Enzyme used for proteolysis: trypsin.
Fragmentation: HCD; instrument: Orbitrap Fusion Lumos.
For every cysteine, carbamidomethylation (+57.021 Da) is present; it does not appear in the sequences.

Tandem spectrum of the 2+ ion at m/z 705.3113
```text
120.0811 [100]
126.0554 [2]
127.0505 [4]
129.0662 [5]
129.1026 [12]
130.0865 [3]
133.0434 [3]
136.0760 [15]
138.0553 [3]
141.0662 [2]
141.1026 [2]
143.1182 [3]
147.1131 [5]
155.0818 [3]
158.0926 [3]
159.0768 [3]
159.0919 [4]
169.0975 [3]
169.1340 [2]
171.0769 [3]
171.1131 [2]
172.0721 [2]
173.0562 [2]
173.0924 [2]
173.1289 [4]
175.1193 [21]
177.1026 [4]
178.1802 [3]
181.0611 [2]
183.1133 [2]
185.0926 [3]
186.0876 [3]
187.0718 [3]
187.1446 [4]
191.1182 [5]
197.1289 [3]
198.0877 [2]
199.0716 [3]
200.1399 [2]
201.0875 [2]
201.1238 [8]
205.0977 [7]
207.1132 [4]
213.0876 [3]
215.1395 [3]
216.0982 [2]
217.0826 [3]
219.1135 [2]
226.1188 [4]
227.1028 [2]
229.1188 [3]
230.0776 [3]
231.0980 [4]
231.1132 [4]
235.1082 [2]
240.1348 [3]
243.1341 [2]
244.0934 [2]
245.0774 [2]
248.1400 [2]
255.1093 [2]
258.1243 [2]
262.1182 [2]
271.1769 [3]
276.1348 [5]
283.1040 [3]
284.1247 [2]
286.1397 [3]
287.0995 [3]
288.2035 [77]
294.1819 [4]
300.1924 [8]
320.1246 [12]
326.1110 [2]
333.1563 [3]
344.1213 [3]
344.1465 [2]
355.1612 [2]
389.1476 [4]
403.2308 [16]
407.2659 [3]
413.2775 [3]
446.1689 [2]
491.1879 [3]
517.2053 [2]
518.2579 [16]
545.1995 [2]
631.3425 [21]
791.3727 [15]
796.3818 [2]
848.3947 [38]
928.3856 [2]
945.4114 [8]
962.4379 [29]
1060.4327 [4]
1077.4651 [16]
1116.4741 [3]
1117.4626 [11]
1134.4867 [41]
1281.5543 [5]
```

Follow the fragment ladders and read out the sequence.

Neutral mass 1408.608 Da (precursor m/z 705.3113, 2+).

From a start of water plus a proton (19.018), the y ions read from the C-terminal end:
y1 175.1193: +156.1015 = R
y2 288.2035: +113.0842 = L/I
y3 403.2308: +115.0273 = D
y4 518.2579: +115.0271 = D
y5 631.3425: +113.0846 = L/I
y6 791.3727: +160.0302 = C(+57.02)
y7 848.3947: +57.0220 = G
y8 962.4379: +114.0432 = N
y9 1077.4651: +115.0272 = D
y10 1134.4867: +57.0216 = G
y11 1281.5543: +147.0676 = F
Mass difference, last y ion to MH+: 128.06 = a gap consistent with Q, or A + G

b ions, from the N-terminus, starting at a proton (1.007):
b? 129.0662: +128.0589 = a gap consistent with Q, or A + G
b? 276.1348: +147.0686 = F
b? 333.1563: +57.0215 = G

Putting the steps together: [128.0589 Da]FGDNGCLDDLR. This is not a full sequence. Read L as L or I.

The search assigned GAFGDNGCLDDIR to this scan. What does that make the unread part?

GA weighs 128.059, for the gap of 128.0589.
Its calculated mass is 1408.604 Da, and the precursor gives 1408.608.

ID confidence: firm
Annotation: 120.0811 = F immonium; 129.0662 = b2; 133.0434 = C(cam) immonium; 158.0926 = y1-NH3; 172.0721 = int NG; 173.0562 = int GD; 175.1193 = y1; 177.1026 = int FG-CO; 191.1182 = int AF-CO; 201.1238 = int LD-CO; 205.0977 = int FG; 219.1135 = int AF; 229.1188 = int LD; 230.0776 = int DN; 248.1400 = a3; 258.1243 = b3-H2O; 271.1769 = y2-NH3; 276.1348 = b3; 287.0995 = int GDN; 288.2035 = y2; 320.1246 = int FGD; 333.1563 = b4; 344.1213 = int GDNG; 344.1465 = int LDD; 389.1476 = int CLD; 403.2308 = y3; 446.1689 = int GCLD; 518.2579 = y4; 545.1995 = b6-NH3; 631.3425 = y5; 791.3727 = y6; 848.3947 = y7; 945.4114 = y8-NH3; 962.4379 = y8; 1060.4327 = y9-NH3; 1077.4651 = y9; 1116.4741 = y10-H2O; 1117.4626 = y10-NH3; 1134.4867 = y10; 1281.5543 = y11